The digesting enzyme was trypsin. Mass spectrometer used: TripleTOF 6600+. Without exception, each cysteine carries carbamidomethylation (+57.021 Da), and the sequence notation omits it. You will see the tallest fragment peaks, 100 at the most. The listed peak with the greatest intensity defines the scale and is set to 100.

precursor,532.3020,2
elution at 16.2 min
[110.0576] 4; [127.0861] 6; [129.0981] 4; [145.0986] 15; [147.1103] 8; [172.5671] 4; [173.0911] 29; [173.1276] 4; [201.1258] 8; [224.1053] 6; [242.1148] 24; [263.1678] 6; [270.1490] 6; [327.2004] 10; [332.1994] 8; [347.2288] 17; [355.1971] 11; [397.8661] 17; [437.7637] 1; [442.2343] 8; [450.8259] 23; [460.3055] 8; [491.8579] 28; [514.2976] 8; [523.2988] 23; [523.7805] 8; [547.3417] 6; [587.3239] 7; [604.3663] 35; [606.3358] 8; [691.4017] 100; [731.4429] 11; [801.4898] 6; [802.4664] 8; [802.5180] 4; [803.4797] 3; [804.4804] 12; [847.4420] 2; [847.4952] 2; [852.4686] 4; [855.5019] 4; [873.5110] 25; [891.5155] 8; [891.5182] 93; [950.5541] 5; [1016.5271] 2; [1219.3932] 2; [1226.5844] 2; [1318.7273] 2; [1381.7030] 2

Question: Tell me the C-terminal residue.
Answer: K, that is, lysine.

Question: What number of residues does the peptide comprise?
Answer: Residue count: 11.

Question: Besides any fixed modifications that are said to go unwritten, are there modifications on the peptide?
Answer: Modifications to report: none.

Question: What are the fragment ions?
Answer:
| m/z | ion |
|---|---|
| 147.1103 | y_1 |
| 347.2288 | y_3 |
| 460.3055 | y_4 |
| 547.3417 | y_5 |
| 604.3663 | y_6 |
| 691.4017 | y_7 |
| 804.4804 | y_8 |
| 891.5155 | y_9 |
| 173.0911 | b_2 |
| 873.5110 | y_9-H2O |
| 242.1148 | b_3-H2O |
| 355.1971 | b_4-H2O |
| 442.2343 | b_5-H2O |
| 145.0986 | a_2 |
| 523.2988 | precursor-H2O^2+ |
| 523.7805 | precursor-NH3^2+ |

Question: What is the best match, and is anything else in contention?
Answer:
1) ATSLSGSISIK | 0.99

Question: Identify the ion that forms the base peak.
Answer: m/z 691.4017 is y_7: the last 7 residues (SGSISIK), charge 1+.

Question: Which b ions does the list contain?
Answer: b2.

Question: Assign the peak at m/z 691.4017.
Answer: The ion observed at m/z 691.4017 is y_7. It represents the last 7 residues (SGSISIK), charge 1+.